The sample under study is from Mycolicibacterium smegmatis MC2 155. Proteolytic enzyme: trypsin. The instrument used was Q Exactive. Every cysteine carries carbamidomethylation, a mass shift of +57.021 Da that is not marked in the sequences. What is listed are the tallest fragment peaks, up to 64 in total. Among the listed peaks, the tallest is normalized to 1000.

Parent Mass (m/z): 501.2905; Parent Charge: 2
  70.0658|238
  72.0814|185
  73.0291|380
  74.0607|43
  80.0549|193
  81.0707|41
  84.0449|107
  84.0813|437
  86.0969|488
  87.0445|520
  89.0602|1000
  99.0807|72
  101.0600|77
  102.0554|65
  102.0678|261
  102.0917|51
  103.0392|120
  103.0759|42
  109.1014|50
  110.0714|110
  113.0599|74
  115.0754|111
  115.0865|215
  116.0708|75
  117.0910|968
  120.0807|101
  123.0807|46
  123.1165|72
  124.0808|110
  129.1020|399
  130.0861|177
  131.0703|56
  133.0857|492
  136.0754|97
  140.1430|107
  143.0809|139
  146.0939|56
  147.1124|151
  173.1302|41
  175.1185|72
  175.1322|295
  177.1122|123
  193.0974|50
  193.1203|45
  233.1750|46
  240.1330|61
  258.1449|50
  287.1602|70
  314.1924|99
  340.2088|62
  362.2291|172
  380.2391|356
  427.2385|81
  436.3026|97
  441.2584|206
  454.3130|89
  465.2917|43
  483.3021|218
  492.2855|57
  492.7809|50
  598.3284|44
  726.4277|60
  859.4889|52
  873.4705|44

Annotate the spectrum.
147.1124 y1
859.4889 y7
143.0809 b2
483.3021 b5
598.3284 b6
726.4277 b7
129.1020 y1-H2O
130.0861 y1-NH3
258.1449 y2-H2O
465.2917 b5-H2O
115.0865 a2
492.2855 precursor-H2O++
84.0449 imm E-H2O
84.0813 imm K-NH3
86.0969 imm L/I
102.0554 imm E

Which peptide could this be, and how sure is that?
AAALRDKEK (prob. 98%)